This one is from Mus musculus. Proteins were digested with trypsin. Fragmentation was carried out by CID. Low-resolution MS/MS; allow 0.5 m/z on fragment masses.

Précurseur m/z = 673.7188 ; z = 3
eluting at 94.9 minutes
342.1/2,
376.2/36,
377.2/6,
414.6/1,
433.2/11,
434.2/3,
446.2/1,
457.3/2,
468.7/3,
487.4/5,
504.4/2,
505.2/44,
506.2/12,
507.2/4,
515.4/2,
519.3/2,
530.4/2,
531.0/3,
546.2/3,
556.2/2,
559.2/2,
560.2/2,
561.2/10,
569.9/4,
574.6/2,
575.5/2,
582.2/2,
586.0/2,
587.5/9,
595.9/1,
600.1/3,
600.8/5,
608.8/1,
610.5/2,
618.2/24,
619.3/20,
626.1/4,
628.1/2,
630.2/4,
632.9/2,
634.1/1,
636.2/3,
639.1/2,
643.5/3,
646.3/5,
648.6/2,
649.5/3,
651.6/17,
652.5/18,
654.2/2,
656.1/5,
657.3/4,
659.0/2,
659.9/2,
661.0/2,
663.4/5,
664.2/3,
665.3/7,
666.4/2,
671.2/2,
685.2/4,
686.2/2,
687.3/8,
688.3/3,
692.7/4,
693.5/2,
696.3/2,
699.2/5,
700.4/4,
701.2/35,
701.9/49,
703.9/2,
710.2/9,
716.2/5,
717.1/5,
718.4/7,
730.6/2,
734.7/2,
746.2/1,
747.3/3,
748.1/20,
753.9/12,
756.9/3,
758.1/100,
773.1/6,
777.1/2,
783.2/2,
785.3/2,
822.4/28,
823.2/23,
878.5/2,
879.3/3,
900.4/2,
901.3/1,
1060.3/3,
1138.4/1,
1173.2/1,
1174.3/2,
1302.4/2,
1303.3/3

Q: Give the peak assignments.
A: y1 +K[TMT6plex] at 376.2; y2 +E at 505.2; y3 +L at 618.2; b2 +[TMT6plex]-LN at 457.3; b3 +V at 556.2; b4 +E at 685.2; b8++ at 587.5; b9++ +E at 651.6; b10++ +V at 701.2; b11++ +L at 758.1; b12++ +E at 822.4; y1 isotope at 377.2; y2 isotope at 506.2; b4 isotope at 686.2

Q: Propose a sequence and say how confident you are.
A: [TMT6plex]-LNVEPDYLEVLEK[TMT6plex]
Confidence in the match: 99%

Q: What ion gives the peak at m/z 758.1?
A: The signal at m/z 758.1 corresponds to b11++, namely the first 11 residues (LNVEPDYLEVL), charge 2+.

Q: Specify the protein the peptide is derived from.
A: SLIT and NTRK-like protein 5 (Slitrk5, Q810B7), residues 938 to 950.

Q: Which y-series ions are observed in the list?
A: y1, y2 and y3.